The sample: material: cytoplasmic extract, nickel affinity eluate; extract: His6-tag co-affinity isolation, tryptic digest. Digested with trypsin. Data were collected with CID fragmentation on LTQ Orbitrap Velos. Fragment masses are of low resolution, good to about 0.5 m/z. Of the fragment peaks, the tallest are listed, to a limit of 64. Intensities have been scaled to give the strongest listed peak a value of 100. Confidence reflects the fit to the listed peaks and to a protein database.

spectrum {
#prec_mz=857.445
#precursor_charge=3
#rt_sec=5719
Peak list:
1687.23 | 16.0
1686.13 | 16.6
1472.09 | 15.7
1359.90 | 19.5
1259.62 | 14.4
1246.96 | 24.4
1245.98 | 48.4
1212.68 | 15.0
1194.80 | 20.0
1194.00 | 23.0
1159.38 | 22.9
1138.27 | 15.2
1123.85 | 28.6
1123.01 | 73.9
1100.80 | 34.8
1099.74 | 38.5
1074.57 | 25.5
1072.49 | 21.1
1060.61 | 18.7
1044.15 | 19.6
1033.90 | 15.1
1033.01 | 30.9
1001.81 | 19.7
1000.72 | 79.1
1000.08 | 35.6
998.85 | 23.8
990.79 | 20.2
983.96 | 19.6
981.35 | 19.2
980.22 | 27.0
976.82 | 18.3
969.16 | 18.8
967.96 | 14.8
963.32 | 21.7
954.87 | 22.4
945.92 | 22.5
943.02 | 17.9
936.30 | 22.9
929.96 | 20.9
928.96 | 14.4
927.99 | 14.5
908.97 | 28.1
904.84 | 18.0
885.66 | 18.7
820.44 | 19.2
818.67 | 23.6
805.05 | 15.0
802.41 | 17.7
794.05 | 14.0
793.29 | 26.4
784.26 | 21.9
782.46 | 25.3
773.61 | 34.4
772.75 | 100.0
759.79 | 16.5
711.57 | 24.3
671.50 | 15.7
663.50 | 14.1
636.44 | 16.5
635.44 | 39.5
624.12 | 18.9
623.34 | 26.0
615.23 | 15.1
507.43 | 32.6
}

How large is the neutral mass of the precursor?
Neutral mass = 3 × (m/z − 1.00728) = 2569.313 Da.

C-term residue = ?
The residue is arginine (R).

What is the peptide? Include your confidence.
IAAATFAAARDADLIVDLHQGSTSR, probability 0.99

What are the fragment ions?
507.43 y5; 623.34 b13++; 635.44 y6; 636.44 y6 M+1; 663.50 y12++; 772.75 y7 or y22+++; 885.66 y8; 963.32 y18++; 998.85 y19++; 1000.72 y9; 1001.81 y9 M+1; 1033.01 b20++; 1072.49 y20++; 1099.74 y10; 1123.01 y21++; 1194.00 y23++; 1212.68 y11; 1245.98 b13; 1246.96 b13 M+1; 1472.09 b15; 1686.13 b17; 1687.23 b17 M+1

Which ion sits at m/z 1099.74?
The m/z 1099.74 peak is y10, meaning the last 10 residues (VDLHQGSTSR), charge 1+.

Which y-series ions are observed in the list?
y5, y6, y8, y9, y10, y11, y12, y18, y19, y20, y21 and y23.